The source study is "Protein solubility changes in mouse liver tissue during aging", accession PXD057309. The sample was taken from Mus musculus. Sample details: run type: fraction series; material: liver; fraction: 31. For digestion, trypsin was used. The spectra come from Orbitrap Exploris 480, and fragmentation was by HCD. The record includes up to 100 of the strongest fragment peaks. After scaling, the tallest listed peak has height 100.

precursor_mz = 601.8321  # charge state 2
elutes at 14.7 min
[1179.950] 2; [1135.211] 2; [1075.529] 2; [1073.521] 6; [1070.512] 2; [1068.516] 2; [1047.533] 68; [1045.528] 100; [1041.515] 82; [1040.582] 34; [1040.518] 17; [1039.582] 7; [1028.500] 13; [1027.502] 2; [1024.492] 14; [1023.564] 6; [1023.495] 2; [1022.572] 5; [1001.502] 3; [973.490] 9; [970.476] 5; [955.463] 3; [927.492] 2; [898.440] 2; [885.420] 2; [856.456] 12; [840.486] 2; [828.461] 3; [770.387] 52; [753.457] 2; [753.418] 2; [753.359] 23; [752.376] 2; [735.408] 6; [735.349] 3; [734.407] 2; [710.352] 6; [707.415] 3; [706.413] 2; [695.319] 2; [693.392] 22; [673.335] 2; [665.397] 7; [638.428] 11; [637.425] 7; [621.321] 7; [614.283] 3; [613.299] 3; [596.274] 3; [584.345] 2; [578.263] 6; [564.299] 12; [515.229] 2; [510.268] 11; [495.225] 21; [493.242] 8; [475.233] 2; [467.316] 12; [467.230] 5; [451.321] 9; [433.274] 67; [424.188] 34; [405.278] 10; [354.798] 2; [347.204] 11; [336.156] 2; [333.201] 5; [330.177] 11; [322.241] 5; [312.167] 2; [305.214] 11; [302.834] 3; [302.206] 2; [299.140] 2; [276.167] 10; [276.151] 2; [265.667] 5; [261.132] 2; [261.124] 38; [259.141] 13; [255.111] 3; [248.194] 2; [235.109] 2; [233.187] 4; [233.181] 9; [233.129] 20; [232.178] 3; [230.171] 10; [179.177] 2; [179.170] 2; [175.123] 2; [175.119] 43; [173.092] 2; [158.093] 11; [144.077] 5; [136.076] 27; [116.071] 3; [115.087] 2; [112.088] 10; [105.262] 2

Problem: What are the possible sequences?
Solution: (+304.21)-QPYYATR
Reliability: 99%

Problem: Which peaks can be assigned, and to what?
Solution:
112.088 → imm(R-NH3)
136.076 → imm(Y)
158.093 → y1-NH3
175.119 → y1
259.141 → y2-NH3
276.167 → y2
305.214 → intact tag
330.177 → y3-NH3
336.156 → internal YAT
347.204 → y3
405.278 → a1
424.188 → internal PYY
433.274 → b1
493.242 → y4-NH3
495.225 → internal PYYA
510.268 → y4
596.274 → internal PYYAT
665.397 → a3
673.335 → y5
693.392 → b3
752.376 → y6-H2O
753.359 → y6-NH3
770.387 → y6
828.461 → a4
856.456 → b4
927.492 → b5

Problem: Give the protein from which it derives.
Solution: Tyrosine-protein phosphatase non-receptor type 6 (Ptpn6, P29351), residues 211 to 217.

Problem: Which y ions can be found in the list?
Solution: y1, y2, y3, y4, y5 and y6.